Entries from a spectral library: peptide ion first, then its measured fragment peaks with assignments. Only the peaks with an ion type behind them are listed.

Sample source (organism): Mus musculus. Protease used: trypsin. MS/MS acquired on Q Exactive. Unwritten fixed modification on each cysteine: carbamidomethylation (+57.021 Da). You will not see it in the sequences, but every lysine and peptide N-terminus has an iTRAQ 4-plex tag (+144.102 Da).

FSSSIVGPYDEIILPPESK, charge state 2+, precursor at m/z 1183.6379
120.081	4	imm. F
136.075	4	imm. Y
145.108	11	whole tag
243.134	4	int. EI
291.215	22	y1
292.177	9	b1
376.150	6	int. PYD
378.247	25	y2
379.210	5	b2
433.171	7	int. GPYD
448.230	7	b3-H2O
466.242	10	b3
505.194	6	int. PYDE
507.293	5	y3
525.279	6	a4
535.263	45	b4-H2O
553.274	37	b4
604.342	36	y4
618.280	4	int. PYDEI
638.364	16	a5
648.347	29	b5-H2O
666.360	16	b5
683.381	4	y5-H2O
701.395	100	y5
731.358	4	int. PYDEII
765.426	17	b6
814.478	8	y6
822.448	9	b7
Chance of being right: 0.99

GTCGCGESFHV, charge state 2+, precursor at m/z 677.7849
110.071	100	imm. H
120.081	26	imm. F
145.108	22	whole tag
174.135	5	a1
202.130	7	b1
237.134	12	y2-H2O
255.145	56	y2
257.139	4	int. FH-CO
275.183	4	a2
285.134	8	int. FH
303.178	6	b2
435.214	6	a3
463.209	11	b3
520.230	10	b4
652.267	13	a5
680.262	18	b5
737.283	20	b6
838.332	16	a7
866.325	43	b7
925.364	9	a8
935.347	39	b8-H2O
953.356	33	b8
1072.431	12	a9
1082.416	10	b9-H2O
1100.422	8	b9
Chance of being right: 0.99

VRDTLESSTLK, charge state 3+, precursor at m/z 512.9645
102.055	9	imm. E
145.109	31	whole tag
258.157	35	b3^2
291.215	100	y1
299.675	7	b4-H2O^2
308.680	22	b4^2
365.222	12	b5^2
404.299	49	y2
429.744	34	b6^2
464.254	11	b7-H2O^2
473.260	16	b7^2
498.281	8	b3-NH3
505.347	27	y3
506.963	5	p-H2O^3
507.293	7	p-NH3^3
507.772	8	b8-H2O^2
515.304	8	b3
588.360	5	a4
592.379	20	y4
599.328	13	b4-NH3
616.354	11	b4
679.412	23	y5
701.444	12	a5
729.439	13	b5
808.455	6	y6
830.488	9	a6
858.481	16	b6
927.503	5	b7-H2O
Chance of being right: 0.99

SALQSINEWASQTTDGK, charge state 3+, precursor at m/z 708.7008
145.108	30	whole tag
159.092	100	imm. W
291.214	82	y1
348.237	84	y2
388.267	16	a3
416.264	35	b3
463.264	21	y3
544.322	44	b4
564.311	31	y4
613.344	34	b5-H2O
631.354	34	b5
665.362	38	y5
726.429	13	b6-H2O
858.485	21	b7
880.451	32	y7
951.490	12	y8
987.522	48	b8
Chance of being right: 0.99

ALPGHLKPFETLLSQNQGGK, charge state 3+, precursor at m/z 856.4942
110.071	29	imm. H
145.108	84	whole tag
188.150	40	a1
216.098	9	int. SQ
216.146	100	b1
245.128	12	int. PF
251.150	9	int. HL
291.214	48	y1
292.140	36	int. PGH
301.235	20	a2
308.173	14	int. GHL
329.230	53	b2
348.236	38	y2
374.170	16	int. PFE
405.224	20	int. LPGH
405.258	79	y3
475.219	12	int. PFET
483.304	17	b4
503.325	27	b7^2
515.306	13	y4-H2O
516.288	31	y4-NH3
533.316	24	y4
580.368	9	int. GHLK
592.368	20	a5
620.364	27	b5
630.331	14	y5-NH3
647.359	44	y5
677.423	78	int. PGHLK
689.908	16	b10^2
731.426	17	b11-H2O^2
733.449	11	b6
758.392	23	y6-NH3
775.413	11	y6
845.422	12	y7-NH3
862.450	55	y7
975.533	26	y8
1005.649	16	b7
1562.828	11	y13
Chance of being right: 0.99

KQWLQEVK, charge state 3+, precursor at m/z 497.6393
101.071	8	imm. Q
145.108	12	whole tag
159.092	34	imm. W
209.156	7	b1^2
242.150	5	int. LQ
258.108	8	int. QE
273.186	39	b2^2
291.215	97	y1
315.190	10	y4-H2O^2
366.226	100	b3^2
371.192	5	int. LQE
390.283	84	y2
417.307	8	b1
422.768	33	b4^2
486.798	30	b5^2
491.634	9	p-H2O^3
491.965	23	p-NH3^3
501.315	35	y3-H2O
517.370	5	a2
519.326	43	y3
528.807	5	y7-H2O^2
545.366	25	b2
551.319	11	b6^2
629.374	24	y4-H2O
630.358	73	y4-NH3
647.385	39	y4
703.451	15	a3
731.446	19	b3
760.469	27	y5
816.535	5	a4
844.529	11	b4
946.550	6	y6
Chance of being right: 0.99